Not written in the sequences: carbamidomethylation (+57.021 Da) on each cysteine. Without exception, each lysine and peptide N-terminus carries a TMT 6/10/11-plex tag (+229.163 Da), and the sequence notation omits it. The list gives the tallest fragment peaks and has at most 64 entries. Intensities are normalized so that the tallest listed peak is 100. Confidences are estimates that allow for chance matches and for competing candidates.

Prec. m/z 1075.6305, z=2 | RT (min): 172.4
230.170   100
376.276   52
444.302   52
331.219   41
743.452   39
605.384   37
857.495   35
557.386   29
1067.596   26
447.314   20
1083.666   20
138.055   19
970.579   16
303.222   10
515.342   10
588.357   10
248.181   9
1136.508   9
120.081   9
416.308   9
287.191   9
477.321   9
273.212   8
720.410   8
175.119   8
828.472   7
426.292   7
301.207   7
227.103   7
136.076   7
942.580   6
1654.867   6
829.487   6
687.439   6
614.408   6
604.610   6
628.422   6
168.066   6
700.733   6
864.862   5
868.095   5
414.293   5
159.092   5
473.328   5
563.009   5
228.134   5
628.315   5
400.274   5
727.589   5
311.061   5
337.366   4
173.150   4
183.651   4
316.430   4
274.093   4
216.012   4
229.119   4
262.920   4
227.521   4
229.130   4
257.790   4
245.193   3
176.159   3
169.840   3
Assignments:
120.081: imm(F)
228.134: internal NI
230.170: cleaved tag
303.222: a1
331.219: b1
376.276: y1
416.308: a2
426.292: b2-18
444.302: b2
477.321: y2
557.386: b3
588.357: y3-17
605.384: y3
628.422: b4
720.410: y4
743.452: b5
857.495: b6
942.580: a7
970.579: b7
1067.596: y7
1083.666: b8
Peptide: TIIADNIIFLSDQTK
Match confidence: 99%
Other contenders: none close
PTMs: only the fixed ones
Chemical formula: C92[13C]8H166N20[15N]2O29
Precursor mass error: +3.0 ppm
Bond coverage: 12 of 14
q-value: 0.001
From protein: Single-stranded DNA-binding protein, mitochondrial (SSBP1, Q04837)
Residues: 131-145
Species: Homo sapiens
Measured neutral mass: 2149.246 Da
Cleavage: one end was not made by the enzyme
Residues the ladder does not order: F9-S11

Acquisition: Source species: Homo sapiens. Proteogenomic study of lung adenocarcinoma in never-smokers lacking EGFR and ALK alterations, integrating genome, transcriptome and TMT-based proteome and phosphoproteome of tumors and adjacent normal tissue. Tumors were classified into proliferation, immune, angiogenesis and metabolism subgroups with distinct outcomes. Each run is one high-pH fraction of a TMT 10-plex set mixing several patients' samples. Protease used: trypsin. The peptide ions were fragmented by HCD; the mass spectrometer was Q Exactive.